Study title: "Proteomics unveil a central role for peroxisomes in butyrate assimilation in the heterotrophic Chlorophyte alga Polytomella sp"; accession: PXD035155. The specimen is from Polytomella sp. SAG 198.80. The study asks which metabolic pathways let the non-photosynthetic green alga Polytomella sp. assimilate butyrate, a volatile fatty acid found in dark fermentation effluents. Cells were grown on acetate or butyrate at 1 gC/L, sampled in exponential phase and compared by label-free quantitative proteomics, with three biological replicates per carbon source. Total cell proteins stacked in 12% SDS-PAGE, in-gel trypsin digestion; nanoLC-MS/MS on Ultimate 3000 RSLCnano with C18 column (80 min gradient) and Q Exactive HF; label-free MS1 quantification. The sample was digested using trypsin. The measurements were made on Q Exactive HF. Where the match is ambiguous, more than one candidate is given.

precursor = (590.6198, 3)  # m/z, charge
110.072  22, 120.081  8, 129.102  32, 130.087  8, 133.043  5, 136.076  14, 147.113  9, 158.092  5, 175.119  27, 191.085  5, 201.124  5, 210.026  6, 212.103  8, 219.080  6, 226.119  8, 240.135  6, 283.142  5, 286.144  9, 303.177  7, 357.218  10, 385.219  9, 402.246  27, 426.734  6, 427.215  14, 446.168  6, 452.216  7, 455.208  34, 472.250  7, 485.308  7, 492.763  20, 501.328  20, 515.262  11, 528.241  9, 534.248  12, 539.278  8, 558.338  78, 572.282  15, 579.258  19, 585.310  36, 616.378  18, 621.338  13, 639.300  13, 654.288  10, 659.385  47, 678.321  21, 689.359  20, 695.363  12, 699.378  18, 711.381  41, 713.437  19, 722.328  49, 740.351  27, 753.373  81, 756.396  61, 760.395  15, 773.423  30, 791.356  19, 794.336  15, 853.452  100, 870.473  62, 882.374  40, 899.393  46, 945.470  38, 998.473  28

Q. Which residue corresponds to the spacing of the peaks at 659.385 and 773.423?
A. The gap amounts to 114.038; the matching residue is asparagine (N) at residue mass 114.043.

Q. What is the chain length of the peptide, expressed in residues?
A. Residue count: 16.

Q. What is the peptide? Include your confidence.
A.
1. SMVHPSTC[Carbamidomethyl]PNTGVVQR [high, 99%]

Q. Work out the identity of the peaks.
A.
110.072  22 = immonium H, 120.081  8 = n/a, 129.102  32 = n/a, 130.087  8 = n/a, 133.043  5 = immonium C(cam), 136.076  14 = n/a, 147.113  9 = n/a, 158.092  5 = y1-NH3, 175.119  27 = y1, 191.085  5 = a2, 201.124  5 = n/a, 210.026  6 = n/a, 212.103  8 = int. PN, 219.080  6 = b2, 226.119  8 = n/a, 240.135  6 = n/a, 283.142  5 = n/a, 286.144  9 = n/a, 303.177  7 = y2, 357.218  10 = n/a, 385.219  9 = y3-NH3, 402.246  27 = y3, 426.734  6 = y8-H2O 2+, 427.215  14 = a4, 446.168  6 = int. PSTC[Carbamidomethyl], 452.216  7 = n/a, 455.208  34 = b4, 472.250  7 = n/a, 485.308  7 = n/a, 492.763  20 = n/a, 501.328  20 = n/a, 515.262  11 = n/a, 528.241  9 = n/a, 534.248  12 = b5-H2O, 539.278  8 = n/a, 558.338  78 = y5, 572.282  15 = n/a, 579.258  19 = n/a, 585.310  36 = n/a, 616.378  18 = n/a, 621.338  13 = n/a, 639.300  13 = n/a, 654.288  10 = n/a, 659.385  47 = y6, 678.321  21 = n/a, 689.359  20 = n/a, 695.363  12 = n/a, 699.378  18 = n/a, 711.381  41 = n/a, 713.437  19 = n/a, 722.328  49 = b7-H2O, 740.351  27 = n/a, 753.373  81 = n/a, 756.396  61 = y7-NH3, 760.395  15 = n/a, 773.423  30 = y7, 791.356  19 = n/a, 794.336  15 = n/a, 853.452  100 = y8-NH3, 870.473  62 = y8, 882.374  40 = n/a, 899.393  46 = n/a, 945.470  38 = n/a, 998.473  28 = n/a